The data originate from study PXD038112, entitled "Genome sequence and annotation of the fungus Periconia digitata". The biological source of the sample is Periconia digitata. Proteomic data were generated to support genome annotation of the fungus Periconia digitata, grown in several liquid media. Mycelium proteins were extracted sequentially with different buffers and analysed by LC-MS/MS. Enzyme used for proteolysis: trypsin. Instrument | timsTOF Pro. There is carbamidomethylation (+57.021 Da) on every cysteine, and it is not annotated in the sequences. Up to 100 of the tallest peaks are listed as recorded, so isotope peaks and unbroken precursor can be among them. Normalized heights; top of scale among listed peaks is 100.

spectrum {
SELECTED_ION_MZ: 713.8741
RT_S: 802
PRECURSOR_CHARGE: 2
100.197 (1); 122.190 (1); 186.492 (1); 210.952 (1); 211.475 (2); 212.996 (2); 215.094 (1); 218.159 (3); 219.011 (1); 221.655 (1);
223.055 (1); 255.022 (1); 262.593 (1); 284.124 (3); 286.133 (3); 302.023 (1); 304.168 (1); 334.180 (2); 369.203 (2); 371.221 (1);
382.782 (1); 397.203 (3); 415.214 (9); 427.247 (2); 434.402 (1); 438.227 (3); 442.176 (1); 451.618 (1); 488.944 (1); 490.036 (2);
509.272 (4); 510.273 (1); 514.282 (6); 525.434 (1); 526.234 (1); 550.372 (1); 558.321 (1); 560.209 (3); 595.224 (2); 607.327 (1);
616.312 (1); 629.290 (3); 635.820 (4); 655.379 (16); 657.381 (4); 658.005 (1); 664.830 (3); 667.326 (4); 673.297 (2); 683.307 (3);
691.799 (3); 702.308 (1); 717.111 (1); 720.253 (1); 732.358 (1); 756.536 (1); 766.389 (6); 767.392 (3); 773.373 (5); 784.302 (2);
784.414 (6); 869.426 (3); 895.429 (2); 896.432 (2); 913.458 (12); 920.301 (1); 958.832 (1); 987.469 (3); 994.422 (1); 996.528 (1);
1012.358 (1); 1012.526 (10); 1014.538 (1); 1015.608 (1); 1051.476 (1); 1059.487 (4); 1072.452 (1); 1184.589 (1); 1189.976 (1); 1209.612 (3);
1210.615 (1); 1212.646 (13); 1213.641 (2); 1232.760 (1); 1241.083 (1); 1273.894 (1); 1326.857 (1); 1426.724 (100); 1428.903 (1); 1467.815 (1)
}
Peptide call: VDSLVEEPPKDAK, 99%
Modifications: none; Precursor mass error: -1.0 ppm; Share of listed intensity explained: 31%; Bonds covered: 7 of 12; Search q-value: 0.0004; Protein: DUF6699 domain-containing protein (PDIGIT_LOCUS108, A0A9W4XCT3); Taxon: Periconia digitata; Measured neutral mass: 1425.734 Da; Residues whose order the peaks leave open: V1-D2, S3-L4, P9-D11, A12-K13
Explained peaks:
| m/z | ion |
|---|---|
| 558.321 | y5 |
| 655.379 | y6 +P |
| 784.414 | y7 +E |
| 913.458 | y8 +E |
| 1012.526 | y9 +V |
| 1212.646 | y11 +SL |
| 415.214 | b4 |
| 514.282 | b5 +V |
| 869.426 | b8 +EEP |
| 1209.612 | b11 +PKD |
| 284.124 | b3-H2O |
| 397.203 | b4-H2O |
| 509.272 | internal PPKDA |
| 510.273 | internal PPKDA 13C |
| 1210.615 | b11 13C |
| 1213.641 | y11 13C |